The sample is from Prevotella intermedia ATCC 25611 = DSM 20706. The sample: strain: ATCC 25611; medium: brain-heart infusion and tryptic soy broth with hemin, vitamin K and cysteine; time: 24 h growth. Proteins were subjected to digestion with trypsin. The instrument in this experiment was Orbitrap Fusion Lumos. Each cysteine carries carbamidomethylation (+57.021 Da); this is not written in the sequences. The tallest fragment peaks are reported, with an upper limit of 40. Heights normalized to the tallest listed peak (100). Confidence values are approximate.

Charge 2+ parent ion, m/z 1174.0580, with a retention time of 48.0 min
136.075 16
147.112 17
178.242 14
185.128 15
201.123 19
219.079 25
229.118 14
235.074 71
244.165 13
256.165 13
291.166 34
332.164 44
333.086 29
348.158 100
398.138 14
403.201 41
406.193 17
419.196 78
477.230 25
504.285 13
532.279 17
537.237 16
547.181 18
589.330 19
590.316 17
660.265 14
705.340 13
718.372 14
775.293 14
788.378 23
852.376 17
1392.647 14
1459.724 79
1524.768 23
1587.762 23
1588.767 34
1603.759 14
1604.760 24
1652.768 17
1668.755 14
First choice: DIGCDVDIPETAETLEGNASIK [fairly high, 90%]
PTMs: only the fixed ones | Molecular formula: C97H159N25O40S | Mass error: +5.0 ppm | Explained intensity: 18% | Backbone bonds with an ion: 7 of 21 | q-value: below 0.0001 | Neutral mass: 2346.101 Da | Order not shown by the fragments: D1-I2, G3-V6, P9-L15, G17-I21
Explained peaks:
mz,ion
147.112,y1
201.123,a2
229.118,b2
589.330,y6
660.265,b6
718.372,y7
775.293,b7
1459.724,y14